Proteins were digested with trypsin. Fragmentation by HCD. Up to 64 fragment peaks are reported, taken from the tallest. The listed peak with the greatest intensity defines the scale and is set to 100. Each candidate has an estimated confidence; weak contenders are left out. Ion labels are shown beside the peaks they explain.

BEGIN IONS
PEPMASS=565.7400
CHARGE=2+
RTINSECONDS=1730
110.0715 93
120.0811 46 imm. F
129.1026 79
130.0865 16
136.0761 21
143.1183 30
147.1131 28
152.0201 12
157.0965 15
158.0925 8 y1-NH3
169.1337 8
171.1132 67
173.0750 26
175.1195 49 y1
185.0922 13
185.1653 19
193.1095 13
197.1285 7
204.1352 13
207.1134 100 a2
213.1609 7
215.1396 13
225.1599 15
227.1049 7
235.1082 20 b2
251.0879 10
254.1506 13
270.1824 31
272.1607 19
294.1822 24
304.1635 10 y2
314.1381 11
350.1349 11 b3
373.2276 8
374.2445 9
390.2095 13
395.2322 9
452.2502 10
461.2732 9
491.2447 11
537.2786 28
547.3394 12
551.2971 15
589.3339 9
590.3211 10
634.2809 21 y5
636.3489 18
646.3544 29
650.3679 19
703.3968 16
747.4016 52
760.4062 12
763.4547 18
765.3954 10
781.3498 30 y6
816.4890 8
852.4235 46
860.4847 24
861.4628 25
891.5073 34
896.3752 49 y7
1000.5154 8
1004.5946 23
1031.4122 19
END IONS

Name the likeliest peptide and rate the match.
SFDFSNEER 0.98
Likely also present: VAVITGGASGLGK [z=2] - 147.1131 [y1]; 171.1132 [b2]; 204.1352 [y2]; 270.1824 [b3]; 461.2732 [y5]; 589.3339 [y7]; 646.3544 [y8]; 747.4016 [y9]; 860.4847 [y10]